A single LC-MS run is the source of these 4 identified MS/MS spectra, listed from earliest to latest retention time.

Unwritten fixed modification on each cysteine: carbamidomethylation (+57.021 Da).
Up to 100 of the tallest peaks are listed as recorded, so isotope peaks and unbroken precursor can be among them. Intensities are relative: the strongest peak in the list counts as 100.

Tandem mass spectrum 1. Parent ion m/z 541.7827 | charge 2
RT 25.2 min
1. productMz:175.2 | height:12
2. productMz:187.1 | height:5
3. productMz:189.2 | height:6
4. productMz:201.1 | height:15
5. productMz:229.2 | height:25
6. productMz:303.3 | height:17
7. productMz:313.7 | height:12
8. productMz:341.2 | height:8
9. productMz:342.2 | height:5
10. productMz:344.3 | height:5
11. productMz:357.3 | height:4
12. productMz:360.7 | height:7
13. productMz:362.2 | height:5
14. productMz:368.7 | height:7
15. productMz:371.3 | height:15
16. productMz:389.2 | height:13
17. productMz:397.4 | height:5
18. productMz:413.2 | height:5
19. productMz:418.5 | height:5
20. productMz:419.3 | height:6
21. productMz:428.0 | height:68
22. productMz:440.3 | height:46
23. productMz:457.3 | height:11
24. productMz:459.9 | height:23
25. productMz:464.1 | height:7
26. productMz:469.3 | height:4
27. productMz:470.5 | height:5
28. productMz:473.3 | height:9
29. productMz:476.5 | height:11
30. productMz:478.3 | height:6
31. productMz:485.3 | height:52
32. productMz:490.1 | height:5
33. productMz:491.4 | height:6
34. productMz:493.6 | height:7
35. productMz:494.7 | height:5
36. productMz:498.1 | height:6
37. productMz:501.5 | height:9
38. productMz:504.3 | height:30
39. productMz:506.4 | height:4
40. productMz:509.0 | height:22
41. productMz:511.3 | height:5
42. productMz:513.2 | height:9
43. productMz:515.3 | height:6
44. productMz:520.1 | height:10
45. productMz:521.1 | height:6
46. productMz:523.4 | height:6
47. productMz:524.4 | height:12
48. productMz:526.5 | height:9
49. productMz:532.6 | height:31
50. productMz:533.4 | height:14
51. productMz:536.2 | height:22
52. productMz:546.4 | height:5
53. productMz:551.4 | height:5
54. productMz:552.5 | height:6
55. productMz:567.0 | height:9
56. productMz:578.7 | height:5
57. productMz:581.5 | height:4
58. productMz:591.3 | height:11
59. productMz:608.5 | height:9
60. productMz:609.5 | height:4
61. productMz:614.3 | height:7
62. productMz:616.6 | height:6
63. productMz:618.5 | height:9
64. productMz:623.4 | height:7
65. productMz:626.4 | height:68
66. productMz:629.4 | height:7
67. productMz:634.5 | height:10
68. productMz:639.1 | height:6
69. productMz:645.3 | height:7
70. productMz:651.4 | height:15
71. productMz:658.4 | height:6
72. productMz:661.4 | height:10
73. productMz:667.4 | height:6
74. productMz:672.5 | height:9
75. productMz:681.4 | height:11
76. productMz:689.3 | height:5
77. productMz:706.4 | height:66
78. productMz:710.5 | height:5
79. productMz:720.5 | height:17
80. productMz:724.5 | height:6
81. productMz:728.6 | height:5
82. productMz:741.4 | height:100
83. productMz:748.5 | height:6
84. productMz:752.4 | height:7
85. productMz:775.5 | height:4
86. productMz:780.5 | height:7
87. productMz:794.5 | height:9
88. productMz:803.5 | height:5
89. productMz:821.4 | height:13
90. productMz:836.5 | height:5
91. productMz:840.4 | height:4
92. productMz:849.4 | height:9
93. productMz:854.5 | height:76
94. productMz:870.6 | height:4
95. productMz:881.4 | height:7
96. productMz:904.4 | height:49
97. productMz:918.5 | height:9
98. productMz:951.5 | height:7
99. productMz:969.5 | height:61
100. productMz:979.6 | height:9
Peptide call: LDLDSVHQR
Estimated probability: 99%
PTMs: none
Measured neutral mass: 1081.551 Da
Annotation:
ion	m/z
y1	175.2
a2	201.1
b2	229.2
y2	303.3
y5^2+	313.7
y6^2+	371.3
y7^2+	428.0
y3	440.3
b4	457.3
y8^2+	485.3
precursor-18^2+	532.6
y5	626.4
y6-17	724.5
y6	741.4
a7	752.4
b7	780.5
y7-18	836.5
y7	854.5
y8-18	951.5
y8	969.5

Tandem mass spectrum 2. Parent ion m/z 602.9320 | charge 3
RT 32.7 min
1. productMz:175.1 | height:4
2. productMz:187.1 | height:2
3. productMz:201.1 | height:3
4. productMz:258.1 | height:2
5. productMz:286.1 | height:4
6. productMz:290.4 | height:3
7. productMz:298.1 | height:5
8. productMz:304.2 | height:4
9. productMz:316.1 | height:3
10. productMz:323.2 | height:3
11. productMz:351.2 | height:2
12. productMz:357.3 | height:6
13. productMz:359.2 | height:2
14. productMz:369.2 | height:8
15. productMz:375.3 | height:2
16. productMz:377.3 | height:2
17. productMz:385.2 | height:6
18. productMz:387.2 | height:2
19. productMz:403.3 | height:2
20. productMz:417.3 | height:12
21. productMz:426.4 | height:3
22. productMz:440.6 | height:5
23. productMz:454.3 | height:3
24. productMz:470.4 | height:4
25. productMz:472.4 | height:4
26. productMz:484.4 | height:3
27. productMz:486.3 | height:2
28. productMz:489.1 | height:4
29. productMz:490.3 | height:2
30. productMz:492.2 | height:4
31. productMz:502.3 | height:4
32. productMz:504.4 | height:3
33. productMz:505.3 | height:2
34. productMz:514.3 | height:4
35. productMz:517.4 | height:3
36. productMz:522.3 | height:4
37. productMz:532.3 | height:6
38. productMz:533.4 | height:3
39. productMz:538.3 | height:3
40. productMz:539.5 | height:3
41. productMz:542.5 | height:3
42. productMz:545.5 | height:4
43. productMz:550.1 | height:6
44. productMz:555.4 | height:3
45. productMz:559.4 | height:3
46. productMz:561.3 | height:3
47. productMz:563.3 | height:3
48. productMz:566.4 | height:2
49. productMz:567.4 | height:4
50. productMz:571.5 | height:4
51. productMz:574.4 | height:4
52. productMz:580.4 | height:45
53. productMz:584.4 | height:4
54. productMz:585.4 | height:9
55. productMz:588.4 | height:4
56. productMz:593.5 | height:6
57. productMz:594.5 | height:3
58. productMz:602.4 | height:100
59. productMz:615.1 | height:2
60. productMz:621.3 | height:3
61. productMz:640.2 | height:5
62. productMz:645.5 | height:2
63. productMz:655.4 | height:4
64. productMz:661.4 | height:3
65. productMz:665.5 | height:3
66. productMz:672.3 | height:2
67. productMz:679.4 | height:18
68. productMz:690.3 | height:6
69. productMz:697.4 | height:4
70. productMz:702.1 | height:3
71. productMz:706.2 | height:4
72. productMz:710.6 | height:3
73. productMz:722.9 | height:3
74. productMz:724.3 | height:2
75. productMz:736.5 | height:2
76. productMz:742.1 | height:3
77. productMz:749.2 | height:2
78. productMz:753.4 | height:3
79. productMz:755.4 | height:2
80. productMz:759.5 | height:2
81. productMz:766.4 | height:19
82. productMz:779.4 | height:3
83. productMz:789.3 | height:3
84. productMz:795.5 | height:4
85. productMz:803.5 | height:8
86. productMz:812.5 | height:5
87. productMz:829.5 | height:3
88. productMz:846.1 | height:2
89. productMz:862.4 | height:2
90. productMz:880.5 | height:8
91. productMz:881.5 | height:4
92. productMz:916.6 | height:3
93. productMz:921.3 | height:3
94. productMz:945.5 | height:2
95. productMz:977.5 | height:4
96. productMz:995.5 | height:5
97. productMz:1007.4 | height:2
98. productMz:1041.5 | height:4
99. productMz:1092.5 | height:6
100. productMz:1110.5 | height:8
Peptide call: EGEAYFDNDSVYLER
Estimated probability: 99%
PTMs: none
Measured neutral mass: 1805.774 Da
Annotation:
ion	m/z
y1	175.1
b2	187.1
b3-18	298.1
y2	304.2
b3	316.1
b4-18	369.2
b4	387.2
y3	417.3
b5-18	532.3
b5-18 isotope	533.4
y4-17	563.3
y4	580.4
y5-18	661.4
y5	679.4
b6	697.4
y6	766.4
y8-18	977.5
y8	995.5
b9	1041.5
y9-18	1092.5
y9	1110.5

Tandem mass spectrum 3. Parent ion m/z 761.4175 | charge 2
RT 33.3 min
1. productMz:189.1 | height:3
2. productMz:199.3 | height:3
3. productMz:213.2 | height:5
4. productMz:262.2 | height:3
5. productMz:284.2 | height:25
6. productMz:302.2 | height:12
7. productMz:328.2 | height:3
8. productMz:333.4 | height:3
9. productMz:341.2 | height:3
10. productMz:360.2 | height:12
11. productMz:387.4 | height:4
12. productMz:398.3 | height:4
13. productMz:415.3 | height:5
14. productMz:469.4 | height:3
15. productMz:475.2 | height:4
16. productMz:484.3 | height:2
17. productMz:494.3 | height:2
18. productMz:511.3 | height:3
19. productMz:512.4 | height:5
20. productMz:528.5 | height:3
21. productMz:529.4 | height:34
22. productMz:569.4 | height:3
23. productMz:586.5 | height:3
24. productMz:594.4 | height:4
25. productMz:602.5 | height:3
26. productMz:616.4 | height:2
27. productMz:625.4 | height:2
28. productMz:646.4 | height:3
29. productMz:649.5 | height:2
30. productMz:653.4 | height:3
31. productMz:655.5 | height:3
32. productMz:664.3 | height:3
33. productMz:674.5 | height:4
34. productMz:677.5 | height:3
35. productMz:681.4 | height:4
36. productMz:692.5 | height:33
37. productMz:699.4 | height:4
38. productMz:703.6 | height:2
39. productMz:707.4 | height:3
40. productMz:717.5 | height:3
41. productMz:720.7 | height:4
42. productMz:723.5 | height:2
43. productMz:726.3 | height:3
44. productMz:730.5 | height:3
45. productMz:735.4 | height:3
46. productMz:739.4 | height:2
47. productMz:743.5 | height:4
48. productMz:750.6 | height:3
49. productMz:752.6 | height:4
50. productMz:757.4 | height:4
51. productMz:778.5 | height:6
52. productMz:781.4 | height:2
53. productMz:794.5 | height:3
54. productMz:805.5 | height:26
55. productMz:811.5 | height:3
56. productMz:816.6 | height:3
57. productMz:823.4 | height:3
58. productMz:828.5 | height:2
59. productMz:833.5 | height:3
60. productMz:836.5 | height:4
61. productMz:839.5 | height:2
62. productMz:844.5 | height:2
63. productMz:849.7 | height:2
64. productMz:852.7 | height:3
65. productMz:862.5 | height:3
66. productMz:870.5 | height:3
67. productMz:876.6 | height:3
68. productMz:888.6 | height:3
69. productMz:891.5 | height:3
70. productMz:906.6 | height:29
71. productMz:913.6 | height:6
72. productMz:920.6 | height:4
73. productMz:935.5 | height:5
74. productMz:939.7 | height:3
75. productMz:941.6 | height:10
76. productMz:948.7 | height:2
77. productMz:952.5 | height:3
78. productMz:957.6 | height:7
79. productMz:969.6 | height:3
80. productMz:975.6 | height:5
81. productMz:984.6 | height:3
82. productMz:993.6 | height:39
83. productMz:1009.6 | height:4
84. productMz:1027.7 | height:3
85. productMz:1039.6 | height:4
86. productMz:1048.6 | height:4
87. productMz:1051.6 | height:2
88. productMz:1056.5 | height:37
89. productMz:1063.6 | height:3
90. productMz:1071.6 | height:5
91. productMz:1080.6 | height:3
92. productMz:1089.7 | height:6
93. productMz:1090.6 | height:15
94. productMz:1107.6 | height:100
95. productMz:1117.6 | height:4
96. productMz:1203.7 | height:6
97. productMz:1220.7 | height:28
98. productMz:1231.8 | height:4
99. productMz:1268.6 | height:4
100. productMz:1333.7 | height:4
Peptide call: STLINSTLYPVASR
Estimated probability: 99%
PTMs: none
Measured neutral mass: 1520.820 Da
Annotation:
ion	m/z
b2	189.1
y2	262.2
b3-18	284.2
b3	302.2
y3	333.4
a4	387.4
y5 or b5	529.4
b6	616.4
y6	692.5
b7-18	699.4
b7	717.5
y7	805.5
y8-18	888.6
y8	906.6
y9	993.6
y10-18	1089.7
b10 or y10-17	1090.6
y10	1107.6
y11-17	1203.7
y11	1220.7
y12	1333.7

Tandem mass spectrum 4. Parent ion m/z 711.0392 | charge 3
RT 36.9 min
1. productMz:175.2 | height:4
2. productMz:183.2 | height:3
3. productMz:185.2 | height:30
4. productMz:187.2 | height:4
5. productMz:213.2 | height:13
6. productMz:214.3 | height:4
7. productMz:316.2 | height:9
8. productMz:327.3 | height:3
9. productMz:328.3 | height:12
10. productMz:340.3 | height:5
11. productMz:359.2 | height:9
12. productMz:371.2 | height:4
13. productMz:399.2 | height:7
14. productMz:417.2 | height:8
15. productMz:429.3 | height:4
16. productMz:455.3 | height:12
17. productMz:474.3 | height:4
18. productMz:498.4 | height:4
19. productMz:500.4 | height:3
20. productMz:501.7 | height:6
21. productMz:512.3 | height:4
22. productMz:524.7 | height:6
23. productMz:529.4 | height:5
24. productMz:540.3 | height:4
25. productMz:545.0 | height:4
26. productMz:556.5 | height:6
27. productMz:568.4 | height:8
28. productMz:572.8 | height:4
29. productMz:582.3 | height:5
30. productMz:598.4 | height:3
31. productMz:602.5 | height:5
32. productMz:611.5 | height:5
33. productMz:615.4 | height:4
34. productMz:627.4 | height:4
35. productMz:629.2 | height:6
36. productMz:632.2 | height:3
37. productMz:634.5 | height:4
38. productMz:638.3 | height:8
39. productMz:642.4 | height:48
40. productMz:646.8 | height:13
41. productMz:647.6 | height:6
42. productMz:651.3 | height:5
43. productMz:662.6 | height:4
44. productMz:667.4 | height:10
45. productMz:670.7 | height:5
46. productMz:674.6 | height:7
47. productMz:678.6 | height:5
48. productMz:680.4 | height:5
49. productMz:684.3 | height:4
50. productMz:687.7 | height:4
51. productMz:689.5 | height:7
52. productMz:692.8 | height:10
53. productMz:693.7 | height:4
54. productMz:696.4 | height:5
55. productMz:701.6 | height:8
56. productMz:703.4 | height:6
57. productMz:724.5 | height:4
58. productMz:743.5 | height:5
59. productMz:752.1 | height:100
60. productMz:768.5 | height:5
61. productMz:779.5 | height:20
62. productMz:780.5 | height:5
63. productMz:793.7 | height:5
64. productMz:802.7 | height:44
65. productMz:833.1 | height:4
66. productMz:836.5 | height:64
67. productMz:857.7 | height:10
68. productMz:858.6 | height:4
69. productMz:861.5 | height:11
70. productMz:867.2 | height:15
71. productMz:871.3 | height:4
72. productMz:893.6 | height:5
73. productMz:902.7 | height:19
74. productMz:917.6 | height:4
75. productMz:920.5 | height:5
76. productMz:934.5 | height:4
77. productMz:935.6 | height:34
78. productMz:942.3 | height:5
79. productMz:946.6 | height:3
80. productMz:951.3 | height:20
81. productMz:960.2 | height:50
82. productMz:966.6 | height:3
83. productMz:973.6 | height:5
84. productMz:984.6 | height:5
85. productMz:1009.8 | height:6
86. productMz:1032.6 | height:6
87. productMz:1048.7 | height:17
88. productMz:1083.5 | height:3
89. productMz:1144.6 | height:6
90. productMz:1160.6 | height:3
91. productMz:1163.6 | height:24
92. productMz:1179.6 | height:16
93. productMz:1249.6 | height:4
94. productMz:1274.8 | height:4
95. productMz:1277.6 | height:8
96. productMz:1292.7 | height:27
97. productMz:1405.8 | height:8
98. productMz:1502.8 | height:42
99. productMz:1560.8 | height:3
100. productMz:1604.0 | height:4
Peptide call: LVDAETPIEDLVGHPADALR
Estimated probability: 99%
PTMs: none
Measured neutral mass: 2130.096 Da
Annotation:
ion	m/z
y1	175.2
a2	185.2
b2	213.2
b3	328.3
y3	359.2
b4	399.2
y4	474.3
a5	500.4
b6-18	611.5
y6	642.4
y12^2+	646.8
y13^2+	703.4
y14^2+	752.1
y7	779.5
y7 isotope	780.5
y15^2+	802.7
y8	836.5
y16^2+	867.2
y17^2+	902.7
y9-18	917.6
y9	935.6
y18-18^2+	951.3
y18^2+	960.2
y19^2+	1009.8
y10	1048.7
b10	1083.5
y11	1163.6
y12	1292.7
y13	1405.8
y14	1502.8
y15	1604.0

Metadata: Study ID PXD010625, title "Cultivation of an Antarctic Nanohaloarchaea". Digestion: trypsin. Source instrument: Orbitrap Fusion Lumos. Fragment tolerance: 0.5 m/z.